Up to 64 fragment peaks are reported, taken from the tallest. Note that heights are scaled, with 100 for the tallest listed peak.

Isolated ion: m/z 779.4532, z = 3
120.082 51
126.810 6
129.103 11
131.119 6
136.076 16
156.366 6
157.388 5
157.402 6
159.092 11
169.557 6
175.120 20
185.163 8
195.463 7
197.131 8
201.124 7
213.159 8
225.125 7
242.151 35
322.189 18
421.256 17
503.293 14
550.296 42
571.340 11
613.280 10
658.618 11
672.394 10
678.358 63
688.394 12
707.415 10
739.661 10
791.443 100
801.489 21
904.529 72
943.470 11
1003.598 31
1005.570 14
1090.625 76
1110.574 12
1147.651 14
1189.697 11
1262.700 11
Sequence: LQYGLLIFGAAVSVLLQEVFR [99%]
Modified residues: none; Molecular formula: C112H178N26O28; Theoretical neutral mass: 2335.3304 Da; Precursor mass error: +3.2 ppm; Intensity explained: 76%; Bond coverage: 13 of 20; Protein: Gamma-secretase subunit APH-1A (APH1A, Q96BI3); Protein positions: 67-87; Organism: Homo sapiens; Residues the ladder does not order: L1-Q2, Y3-I7, F8-G9
Labelled peaks:
imm F: 120.082
imm Y: 136.076
y1: 175.120
internal VL-CO: 185.163
internal VL: 213.159
b2-NH3: 225.125
b2: 242.151
y2: 322.189
y3: 421.256
y4: 550.296
y5: 678.358
y6: 791.443
b7: 801.489
y7: 904.529
y8: 1003.598
b9: 1005.570
y9: 1090.625
b11: 1147.651
y10: 1189.697

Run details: The specimen is from Homo sapiens. The digest was prepared with trypsin. Spectra were acquired by HCD fragmentation.